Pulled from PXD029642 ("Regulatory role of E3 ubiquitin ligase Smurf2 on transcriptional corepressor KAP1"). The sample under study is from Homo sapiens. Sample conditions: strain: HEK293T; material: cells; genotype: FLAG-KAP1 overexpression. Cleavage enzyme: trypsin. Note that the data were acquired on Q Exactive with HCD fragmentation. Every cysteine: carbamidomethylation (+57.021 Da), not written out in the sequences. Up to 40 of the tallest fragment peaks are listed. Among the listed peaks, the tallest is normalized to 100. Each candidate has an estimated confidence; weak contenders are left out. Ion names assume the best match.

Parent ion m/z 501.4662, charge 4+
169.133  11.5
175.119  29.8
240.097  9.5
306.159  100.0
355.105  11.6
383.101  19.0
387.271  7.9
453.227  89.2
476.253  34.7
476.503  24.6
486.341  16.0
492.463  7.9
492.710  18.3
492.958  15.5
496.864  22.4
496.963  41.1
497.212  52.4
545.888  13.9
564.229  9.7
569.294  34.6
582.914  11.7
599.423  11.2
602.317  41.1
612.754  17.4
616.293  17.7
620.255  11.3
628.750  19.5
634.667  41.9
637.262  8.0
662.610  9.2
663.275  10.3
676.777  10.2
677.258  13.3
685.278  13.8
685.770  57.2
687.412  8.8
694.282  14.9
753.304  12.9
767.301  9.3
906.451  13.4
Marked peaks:
ion	m/z
y1	175.119
b2-NH3	240.097
y2	306.159
y3	453.227
prec-H2O 4+	496.963
prec-NH3 4+	497.212
y13 3+	582.914
y9 2+	612.754
y4	616.293
b10-NH3 2+	628.750
b10 2+	637.262
b11-H2O 2+	685.278
b11-NH3 2+	685.770
b11 2+	694.282
b12-NH3 2+	767.301
Assignment: QQCFSKDIVENYFMR + a calcium ion in place of two protons (+37.947 Da) (site open)
Reliability: probable, 90%
Also possible: -
Protein: Transcription intermediary factor 1-beta (TRIM28, Q13263)
Organism: Homo sapiens